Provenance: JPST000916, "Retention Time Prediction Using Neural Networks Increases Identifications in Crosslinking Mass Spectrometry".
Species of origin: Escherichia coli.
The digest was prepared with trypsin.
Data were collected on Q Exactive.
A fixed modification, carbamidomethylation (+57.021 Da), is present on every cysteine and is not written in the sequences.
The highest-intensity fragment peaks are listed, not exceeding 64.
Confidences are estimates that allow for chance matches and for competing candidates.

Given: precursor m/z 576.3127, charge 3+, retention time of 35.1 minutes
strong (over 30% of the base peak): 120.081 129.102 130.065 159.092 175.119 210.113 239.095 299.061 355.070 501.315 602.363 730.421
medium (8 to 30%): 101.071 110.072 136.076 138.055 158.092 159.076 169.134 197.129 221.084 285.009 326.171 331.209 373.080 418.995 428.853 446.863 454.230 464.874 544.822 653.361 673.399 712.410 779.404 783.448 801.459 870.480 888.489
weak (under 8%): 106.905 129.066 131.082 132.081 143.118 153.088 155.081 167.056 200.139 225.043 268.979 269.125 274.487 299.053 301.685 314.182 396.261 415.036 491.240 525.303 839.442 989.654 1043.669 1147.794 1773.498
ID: KAPVEQWSAGATGLGVR, probability 99%
Modifications: none; Mass error: +0.0 ppm; Explained intensity: 40%; Backbone bonds with an ion: 12 of 16; Protein: Peptidase B (pepB, P58473); Species: Escherichia coli; Precursor neutral mass: 1725.916 Da
Peak assignments: 101.071: immonium Q, 158.092: y1-NH3, 159.092: immonium W, 175.119: y1, 200.139: b2, 301.685: y6++, 314.182: y3-NH3, 326.171: int. PVE, 331.209: y3, 396.261: b4, 454.230: int. PVEQ, 501.315: y5, 525.303: b5, 602.363: y6, 653.361: b6, 673.399: y7, 712.410: y8-H2O, 730.421: y8, 783.448: y9-H2O, 801.459: y9, 839.442: b7, 870.480: y10-H2O, 888.489: y10